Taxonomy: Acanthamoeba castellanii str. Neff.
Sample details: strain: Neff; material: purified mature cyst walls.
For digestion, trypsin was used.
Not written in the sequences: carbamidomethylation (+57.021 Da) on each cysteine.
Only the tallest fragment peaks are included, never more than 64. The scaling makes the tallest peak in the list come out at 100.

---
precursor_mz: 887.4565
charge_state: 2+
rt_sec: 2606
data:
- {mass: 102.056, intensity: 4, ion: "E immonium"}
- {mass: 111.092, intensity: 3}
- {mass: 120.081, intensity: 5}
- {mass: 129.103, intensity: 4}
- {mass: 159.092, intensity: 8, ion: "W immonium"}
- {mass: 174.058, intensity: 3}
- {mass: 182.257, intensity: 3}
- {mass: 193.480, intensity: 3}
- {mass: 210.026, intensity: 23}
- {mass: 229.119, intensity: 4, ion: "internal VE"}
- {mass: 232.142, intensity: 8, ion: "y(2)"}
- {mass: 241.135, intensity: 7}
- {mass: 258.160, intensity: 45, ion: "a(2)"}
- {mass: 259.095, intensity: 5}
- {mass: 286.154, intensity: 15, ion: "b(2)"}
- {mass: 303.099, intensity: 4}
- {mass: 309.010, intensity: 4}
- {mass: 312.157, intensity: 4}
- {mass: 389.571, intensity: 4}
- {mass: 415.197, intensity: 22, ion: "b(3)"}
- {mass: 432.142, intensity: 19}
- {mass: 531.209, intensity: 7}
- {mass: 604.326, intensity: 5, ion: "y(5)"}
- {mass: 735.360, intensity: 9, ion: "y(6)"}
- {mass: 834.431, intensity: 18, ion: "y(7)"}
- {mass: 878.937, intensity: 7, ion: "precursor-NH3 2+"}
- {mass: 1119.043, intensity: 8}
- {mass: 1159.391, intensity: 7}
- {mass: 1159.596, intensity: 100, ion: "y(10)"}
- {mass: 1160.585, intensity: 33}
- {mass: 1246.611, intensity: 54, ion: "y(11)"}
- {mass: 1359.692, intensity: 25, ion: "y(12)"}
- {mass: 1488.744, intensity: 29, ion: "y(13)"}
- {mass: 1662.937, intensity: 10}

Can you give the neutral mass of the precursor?
Mass (neutral) 1772.898 Da, computed as (m/z − 1.00728) × 2.

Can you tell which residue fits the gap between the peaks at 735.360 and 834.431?
The gap amounts to 99.071; the matching residue is valine (V) at residue mass 99.068.

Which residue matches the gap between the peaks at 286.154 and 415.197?
The distance between the peaks is 129.043, which fits the residue mass of glutamate (E), 129.043.

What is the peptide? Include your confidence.
WVELSPLDVMQMIGR
Confidence: high

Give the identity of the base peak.
At m/z 1159.596: y(10), corresponding to the last 10 residues (PLDVMQMIGR), charge 1+.

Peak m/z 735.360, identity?
The identity of the m/z 735.360 peak is y(6): the last 6 residues (MQMIGR), charge 1+.

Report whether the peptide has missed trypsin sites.
The peptide contains none.

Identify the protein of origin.
RNA helicase (ACA1_060220, L8GWB5), residues 869 to 883.